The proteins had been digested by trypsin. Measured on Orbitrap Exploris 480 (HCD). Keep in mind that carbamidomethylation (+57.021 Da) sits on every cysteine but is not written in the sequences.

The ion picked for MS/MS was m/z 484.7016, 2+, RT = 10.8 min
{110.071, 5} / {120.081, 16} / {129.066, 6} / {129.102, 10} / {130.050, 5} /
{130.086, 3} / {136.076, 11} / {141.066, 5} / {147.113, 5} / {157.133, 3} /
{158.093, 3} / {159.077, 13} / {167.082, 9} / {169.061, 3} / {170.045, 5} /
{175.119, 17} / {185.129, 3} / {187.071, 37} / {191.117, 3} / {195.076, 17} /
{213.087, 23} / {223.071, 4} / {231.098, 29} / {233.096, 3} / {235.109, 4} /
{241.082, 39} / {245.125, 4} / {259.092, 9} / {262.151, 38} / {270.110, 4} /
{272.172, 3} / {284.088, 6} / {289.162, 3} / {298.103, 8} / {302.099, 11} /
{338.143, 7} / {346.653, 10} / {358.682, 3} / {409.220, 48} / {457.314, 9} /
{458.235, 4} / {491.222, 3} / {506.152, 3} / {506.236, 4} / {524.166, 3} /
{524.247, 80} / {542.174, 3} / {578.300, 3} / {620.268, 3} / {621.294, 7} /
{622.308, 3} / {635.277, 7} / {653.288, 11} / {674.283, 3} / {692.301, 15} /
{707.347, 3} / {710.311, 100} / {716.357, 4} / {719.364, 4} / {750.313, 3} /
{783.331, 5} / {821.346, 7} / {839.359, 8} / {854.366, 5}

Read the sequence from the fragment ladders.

The precursor, m/z 484.7016 with charge state 2+, has neutral mass 967.389 Da.

y ladder from the C-terminus, baseline water + proton = 19.018:
y1 175.119: +156.101 = R
y2 262.151: +87.032 = S
y3 409.220: +147.069 = F
y4 524.247: +115.027 = D
y5 653.288: +129.041 = E
y6 710.311: +57.023 = G
y7 839.359: +129.048 = E
End of the y ladder to MH+: 129.04 = E

The spectrum is assigned to EEGEDFSR, calculated mass 967.388 Da.

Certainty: firm, 99%
Labelled peaks:
immonium F 120.081
y1-NH3 158.093
EG-CO internal 159.077
EG-H2O internal 169.061
y1 175.119
EG internal 187.071
a2 231.098
FS internal 235.109
b2-H2O 241.082
y2-NH3 245.125
b2 259.092
y2 262.151
GED-H2O internal 284.088
b3-H2O 298.103
GED internal 302.099
y6-H2O++ 346.653
y3 409.220
y4-H2O 506.236
y4 524.247
b5-H2O 542.174
y5-H2O 635.277
y5 653.288
y6-H2O 692.301
y6 710.311
y7-H2O 821.346
y7 839.359